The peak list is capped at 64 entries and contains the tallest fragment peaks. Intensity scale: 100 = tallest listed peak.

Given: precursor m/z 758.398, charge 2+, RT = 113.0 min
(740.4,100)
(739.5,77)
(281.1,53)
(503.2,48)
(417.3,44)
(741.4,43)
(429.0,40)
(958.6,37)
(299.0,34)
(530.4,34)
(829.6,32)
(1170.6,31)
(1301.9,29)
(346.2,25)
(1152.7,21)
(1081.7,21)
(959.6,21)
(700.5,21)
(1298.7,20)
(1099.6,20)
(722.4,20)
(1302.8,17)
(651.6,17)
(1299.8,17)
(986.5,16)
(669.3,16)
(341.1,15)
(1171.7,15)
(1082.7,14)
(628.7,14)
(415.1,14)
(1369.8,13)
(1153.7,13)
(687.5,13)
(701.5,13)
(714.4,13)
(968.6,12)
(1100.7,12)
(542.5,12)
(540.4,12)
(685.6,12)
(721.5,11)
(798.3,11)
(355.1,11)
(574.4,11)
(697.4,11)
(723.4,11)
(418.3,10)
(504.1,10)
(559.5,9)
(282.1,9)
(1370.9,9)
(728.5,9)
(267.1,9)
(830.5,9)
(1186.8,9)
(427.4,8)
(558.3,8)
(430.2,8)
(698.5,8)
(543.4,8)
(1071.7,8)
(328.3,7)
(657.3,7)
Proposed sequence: TIDDLEEK(ac)LAQAK
Estimated confidence: 90%
Modifications: acetylation on K8
Elemental formula: C65H110N16O25
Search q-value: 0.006
From protein: Tropomyosin alpha-4 chain (TPM4, P67936)
Taxon: Homo sapiens
Peak assignments: 346.2 = y3; 417.3 = y4; 530.4 = y5; 700.5 = y6; 829.6 = y7; 958.6 = y8; 1071.7 = y9; 1186.8 = y10; 1301.9 = y11; 651.6 = y11++; 558.3 = b5; 687.5 = b6; 986.5 = b8; 1099.6 = b9; 1170.6 = b10; 1298.7 = b11; 1369.8 = b12; 328.3 = y3-H2O; 540.4 = b5-H2O; 669.3 = b6-H2O; 798.3 = b7-H2O; 968.6 = b8-H2O; 1152.7 = b10-H2O; 418.3 = y4 iso1; 830.5 = y7 iso1; 959.6 = y8 iso1; 1100.7 = b9 iso1; 1171.7 = b10 iso1; 1299.8 = b11 iso1; 1302.8 = y11 iso1; 1370.9 = b12 iso1

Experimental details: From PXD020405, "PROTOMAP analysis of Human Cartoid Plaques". The biological source of the sample is Homo sapiens. Sample details: material: carotid atherosclerotic plaque tissue; clinical group: carotid atherosclerosis; method: SDS-PAGE in-gel tryptic digest, label-free LC-MS/MS; fraction: gel band 14. Digested with trypsin. MS2 fragmentation method: CID. Fragment m/z values are accurate only to about 0.5.